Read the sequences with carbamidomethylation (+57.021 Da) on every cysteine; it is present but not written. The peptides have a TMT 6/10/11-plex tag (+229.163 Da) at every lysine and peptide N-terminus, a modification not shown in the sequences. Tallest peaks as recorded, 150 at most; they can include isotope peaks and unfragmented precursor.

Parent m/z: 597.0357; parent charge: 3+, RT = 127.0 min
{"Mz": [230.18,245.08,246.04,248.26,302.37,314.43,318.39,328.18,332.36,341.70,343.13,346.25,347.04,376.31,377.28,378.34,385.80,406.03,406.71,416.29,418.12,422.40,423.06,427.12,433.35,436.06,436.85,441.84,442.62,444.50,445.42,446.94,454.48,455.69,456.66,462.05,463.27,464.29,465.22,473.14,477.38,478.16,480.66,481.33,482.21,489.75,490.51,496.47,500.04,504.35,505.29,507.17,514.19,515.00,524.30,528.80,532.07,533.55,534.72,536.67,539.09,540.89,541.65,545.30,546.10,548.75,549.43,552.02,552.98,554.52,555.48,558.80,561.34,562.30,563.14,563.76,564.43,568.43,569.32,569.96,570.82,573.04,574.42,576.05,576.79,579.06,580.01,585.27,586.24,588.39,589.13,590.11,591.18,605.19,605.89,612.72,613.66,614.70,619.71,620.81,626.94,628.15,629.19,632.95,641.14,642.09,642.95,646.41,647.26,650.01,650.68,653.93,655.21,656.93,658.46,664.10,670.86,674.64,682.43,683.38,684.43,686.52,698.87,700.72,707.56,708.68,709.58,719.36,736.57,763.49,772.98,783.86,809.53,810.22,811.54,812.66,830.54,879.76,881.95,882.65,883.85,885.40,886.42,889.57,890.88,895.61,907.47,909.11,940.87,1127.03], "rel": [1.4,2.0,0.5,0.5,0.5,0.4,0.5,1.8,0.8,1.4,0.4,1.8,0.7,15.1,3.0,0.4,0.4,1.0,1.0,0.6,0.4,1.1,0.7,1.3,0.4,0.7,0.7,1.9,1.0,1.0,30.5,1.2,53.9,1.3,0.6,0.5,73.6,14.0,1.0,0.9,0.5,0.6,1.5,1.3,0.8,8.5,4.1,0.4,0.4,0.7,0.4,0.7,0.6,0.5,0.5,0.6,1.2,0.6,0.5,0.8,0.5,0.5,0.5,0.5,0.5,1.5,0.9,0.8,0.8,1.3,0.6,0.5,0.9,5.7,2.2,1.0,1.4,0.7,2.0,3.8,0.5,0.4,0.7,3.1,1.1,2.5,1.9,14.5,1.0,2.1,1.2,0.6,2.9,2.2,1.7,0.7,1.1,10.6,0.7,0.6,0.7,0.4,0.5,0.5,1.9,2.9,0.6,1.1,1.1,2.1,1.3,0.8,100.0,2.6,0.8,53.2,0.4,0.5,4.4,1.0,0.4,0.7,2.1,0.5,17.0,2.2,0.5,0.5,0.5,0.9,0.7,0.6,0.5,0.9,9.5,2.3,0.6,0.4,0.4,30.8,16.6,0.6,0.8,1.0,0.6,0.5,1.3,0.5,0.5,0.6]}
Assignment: LLLIEAPM(ox)TVSK, probability 0.99
Formula: C76[13C]8H147N15[15N]2O22S
Share of listed intensity explained: 74%
Source protein: Serine/threonine-protein kinase 4 (PAPYR_4409, A0ABQ8UKB5)
Position in protein: 2499-2510
Observed mass: 1788.085 Da
Peak assignments:
376.31  y1
377.28  y1 isotope
445.42  y6-18(2+) or y2-18
454.48  y6(2+)
463.27  y2
464.29  y2 isotope
489.75  y7(2+)
562.30  y3
563.14  y3 isotope
591.18  p-18(3+)
614.70  b9(2+)
655.21  b10-18(2+)
664.10  b10(2+)
682.43  b4
683.38  b4 isotope
707.56  b11(2+)
811.54  b5
812.66  b5 isotope
882.65  b6

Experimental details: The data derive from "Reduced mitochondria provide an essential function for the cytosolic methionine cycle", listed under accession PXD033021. The biological material was derived from Paratrimastix pyriformis. Sample conditions: material: cells; tmt channels: differential centrifugation subcellular fractions (LOPIT). Enzymatic digestion was performed using trypsin. How were the spectra acquired? On Orbitrap Fusion, using CID. Fragment masses are of low resolution, good to about 0.5 m/z.